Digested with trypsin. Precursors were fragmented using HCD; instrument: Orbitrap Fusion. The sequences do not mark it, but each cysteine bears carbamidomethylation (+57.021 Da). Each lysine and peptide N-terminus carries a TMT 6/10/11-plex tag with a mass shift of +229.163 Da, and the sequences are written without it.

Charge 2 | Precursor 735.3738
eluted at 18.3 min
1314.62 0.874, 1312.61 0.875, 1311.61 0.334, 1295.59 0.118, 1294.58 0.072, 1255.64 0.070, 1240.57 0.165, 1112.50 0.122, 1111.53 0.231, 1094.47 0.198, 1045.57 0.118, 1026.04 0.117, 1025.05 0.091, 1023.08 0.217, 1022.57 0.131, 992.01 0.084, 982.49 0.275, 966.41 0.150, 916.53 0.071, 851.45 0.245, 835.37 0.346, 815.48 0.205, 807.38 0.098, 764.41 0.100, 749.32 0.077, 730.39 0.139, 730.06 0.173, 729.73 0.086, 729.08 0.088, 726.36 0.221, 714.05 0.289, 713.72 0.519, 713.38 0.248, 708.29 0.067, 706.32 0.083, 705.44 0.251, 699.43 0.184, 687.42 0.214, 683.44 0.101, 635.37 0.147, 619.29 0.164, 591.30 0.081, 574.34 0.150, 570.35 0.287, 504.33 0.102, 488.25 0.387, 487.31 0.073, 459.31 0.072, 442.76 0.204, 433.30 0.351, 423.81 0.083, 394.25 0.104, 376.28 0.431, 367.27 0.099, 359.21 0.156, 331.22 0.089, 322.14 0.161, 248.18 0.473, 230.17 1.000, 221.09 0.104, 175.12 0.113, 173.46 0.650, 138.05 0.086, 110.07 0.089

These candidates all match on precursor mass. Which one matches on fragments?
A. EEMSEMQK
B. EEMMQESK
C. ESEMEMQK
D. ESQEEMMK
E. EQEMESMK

A, i.e. EEMSEMQK.

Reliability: 99%
Peak annotations:
- 376.28: y1
- 504.33: y2
- 635.37: y3
- 764.41: y4
- 851.45: y5
- 982.49: y6
- 1111.53: y7
- 359.21: b1
- 488.25: b2
- 619.29: b3
- 706.32: b4
- 835.37: b5
- 966.41: b6
- 1094.47: b7
- 487.31: y2-NH3
- 331.22: a1
- 591.30: a3
- 807.38: a5
- 726.36: parent-H2O 2+
- 230.17: tag ion